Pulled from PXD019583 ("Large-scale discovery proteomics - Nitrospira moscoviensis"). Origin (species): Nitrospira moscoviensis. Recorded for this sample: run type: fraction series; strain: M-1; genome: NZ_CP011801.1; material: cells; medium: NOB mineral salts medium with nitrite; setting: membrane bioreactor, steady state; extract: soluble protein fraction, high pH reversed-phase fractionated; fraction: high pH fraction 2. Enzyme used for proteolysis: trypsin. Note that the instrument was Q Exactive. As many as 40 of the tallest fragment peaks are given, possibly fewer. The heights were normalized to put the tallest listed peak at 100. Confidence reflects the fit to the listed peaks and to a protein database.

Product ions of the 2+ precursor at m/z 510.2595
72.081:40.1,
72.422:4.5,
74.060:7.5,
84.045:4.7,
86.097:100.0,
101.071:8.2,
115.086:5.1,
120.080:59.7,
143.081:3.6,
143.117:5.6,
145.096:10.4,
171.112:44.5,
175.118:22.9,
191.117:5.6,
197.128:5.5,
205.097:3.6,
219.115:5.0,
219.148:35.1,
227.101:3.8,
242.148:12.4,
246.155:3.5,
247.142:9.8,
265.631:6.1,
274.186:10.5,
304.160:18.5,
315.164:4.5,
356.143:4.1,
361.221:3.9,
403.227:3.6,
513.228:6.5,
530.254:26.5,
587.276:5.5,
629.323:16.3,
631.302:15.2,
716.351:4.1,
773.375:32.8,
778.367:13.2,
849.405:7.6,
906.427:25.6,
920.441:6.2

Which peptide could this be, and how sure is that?
IGAFTPEER
ID confidence: 0.99

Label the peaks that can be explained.
86.097 immonium L/I
120.080 immonium F
171.112 b2
530.254 y4
906.427 y8
175.118 y1
304.160 y2
631.302 y5
778.367 y6
242.148 b3
849.405 y7
74.060 immonium T
513.228 y4-NH3
265.631 y4 2+
143.117 a2
84.045 immonium E-H2O
716.351 b7
356.143 internal PEE
227.101 internal PE
Looks chimeric with: VFGSPEEVR (2+), giving b2 247.142, y2 274.186, y3 403.227, y5 629.323, y7 773.375, y8 920.441